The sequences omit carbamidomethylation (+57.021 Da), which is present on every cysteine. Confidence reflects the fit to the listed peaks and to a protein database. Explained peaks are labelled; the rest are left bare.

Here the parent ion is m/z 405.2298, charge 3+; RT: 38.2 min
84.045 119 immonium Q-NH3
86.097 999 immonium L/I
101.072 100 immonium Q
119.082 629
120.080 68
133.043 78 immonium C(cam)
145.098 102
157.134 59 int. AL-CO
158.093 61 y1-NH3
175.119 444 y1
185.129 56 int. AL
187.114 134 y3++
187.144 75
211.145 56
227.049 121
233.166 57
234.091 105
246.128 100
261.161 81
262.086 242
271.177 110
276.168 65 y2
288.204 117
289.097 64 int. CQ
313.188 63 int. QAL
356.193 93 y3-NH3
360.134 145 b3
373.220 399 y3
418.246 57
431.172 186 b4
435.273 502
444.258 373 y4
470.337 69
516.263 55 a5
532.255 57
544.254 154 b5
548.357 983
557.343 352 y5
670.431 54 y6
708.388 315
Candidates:
#1 ACQALILAPTR - 99%
PTMs: only the fixed ones | Theoretical neutral mass: 1212.6649 Da | Explained intensity: 51% | Bonds covered: 8 of 10 | Protein: ATP-dependent RNA helicase eIF4A (FUG_LOCUS477295, A0A2H3FMM2) | Location: 91-101

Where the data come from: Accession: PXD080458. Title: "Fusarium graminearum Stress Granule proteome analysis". Sample: Fusarium graminearum. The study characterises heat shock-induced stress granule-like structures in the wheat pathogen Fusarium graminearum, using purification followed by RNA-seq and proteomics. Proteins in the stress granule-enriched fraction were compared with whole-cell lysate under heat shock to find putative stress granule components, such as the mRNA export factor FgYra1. The protease here was trypsin. Run on Q Exactive.